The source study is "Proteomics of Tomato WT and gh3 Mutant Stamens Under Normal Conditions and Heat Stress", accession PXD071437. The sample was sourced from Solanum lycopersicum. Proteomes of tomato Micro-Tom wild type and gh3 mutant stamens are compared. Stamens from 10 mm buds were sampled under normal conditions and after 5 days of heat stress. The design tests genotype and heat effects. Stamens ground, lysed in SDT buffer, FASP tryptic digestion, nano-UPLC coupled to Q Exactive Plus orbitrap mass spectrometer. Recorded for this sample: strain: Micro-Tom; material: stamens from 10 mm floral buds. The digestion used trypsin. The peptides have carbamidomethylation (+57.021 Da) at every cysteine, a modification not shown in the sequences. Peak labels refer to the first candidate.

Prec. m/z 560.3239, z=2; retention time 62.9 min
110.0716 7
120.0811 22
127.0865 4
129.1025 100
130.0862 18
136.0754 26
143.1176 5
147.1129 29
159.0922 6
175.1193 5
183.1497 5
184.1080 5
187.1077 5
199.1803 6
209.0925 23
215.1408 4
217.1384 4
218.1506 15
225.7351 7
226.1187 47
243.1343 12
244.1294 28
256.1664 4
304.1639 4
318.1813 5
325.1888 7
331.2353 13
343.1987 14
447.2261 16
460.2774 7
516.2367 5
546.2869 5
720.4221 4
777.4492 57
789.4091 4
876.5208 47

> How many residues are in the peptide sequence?
The peptide is 10 residues long.

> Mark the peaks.
147.1129 [y1], 218.1506 [y2], 331.2353 [y3], 460.2774 [y4], 720.4221 [y6], 777.4492 [y7], 876.5208 [y8], 244.1294 [b2], 343.1987 [b3], 789.4091 [b7], 129.1025 [y1-H2O], 130.0862 [y1-NH3], 226.1187 [b2-H2O], 325.1888 [b3-H2O], 215.1408 [int(LE-CO)], 243.1343 [int(LE)], 304.1639 [int(VGF)], 318.1813 [int(GFL)], 447.2261 [int(GFLE)], 120.0811 [Imm-F]

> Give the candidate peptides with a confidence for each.
1) DKVGFLEIAK, probability 99%

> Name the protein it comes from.
DM2 domain-containing protein (LOC101249284, A0A3Q7HGT6), residues 103 to 112.